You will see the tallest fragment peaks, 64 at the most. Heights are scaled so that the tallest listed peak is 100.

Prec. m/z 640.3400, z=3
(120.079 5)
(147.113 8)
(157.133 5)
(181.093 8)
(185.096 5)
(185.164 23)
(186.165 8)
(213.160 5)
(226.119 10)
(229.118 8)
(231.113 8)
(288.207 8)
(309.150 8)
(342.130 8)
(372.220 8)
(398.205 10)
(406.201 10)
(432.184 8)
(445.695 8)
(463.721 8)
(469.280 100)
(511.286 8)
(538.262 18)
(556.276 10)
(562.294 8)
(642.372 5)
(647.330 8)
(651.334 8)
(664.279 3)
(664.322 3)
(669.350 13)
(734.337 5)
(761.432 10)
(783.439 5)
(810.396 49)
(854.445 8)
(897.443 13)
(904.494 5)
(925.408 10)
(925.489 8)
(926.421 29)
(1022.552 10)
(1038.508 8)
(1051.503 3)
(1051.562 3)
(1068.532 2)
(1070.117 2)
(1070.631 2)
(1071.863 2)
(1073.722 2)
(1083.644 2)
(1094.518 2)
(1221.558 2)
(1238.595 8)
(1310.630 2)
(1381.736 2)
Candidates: {"LVPGATAASLLDPEDPPQK": "90%"}
Formula: C85H139N21O29
Precursor mass error: -3.4 ppm
Intensity explained: 45%
Backbone bonds with an ion: 7 of 18
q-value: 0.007
Protein match: Amine oxidase (LOC101507416, A0A1S2YAR8)
Position in protein: 607-625
Species: Cicer arietinum
Measured neutral mass: 1917.998 Da
Residues the ladder does not order: L1-V2, P3-L10, P13-D15, P17-Q18
Explained peaks: y1 = 147.113; y3 = 372.220; y4 = 469.280; y7 = 810.396; y8 = 925.408; y9 = 1038.508; b2 = 213.160; a2 = 185.164; int. PGA = 226.119; int. DPE = 342.130; int. PGATA = 398.205; a2 isotope = 186.165

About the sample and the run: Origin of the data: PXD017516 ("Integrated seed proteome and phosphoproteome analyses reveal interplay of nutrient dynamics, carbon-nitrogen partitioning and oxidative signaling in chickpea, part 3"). The sample was obtained from Cicer arietinum. The protease here was trypsin. The spectra were recorded on TripleTOF 6600.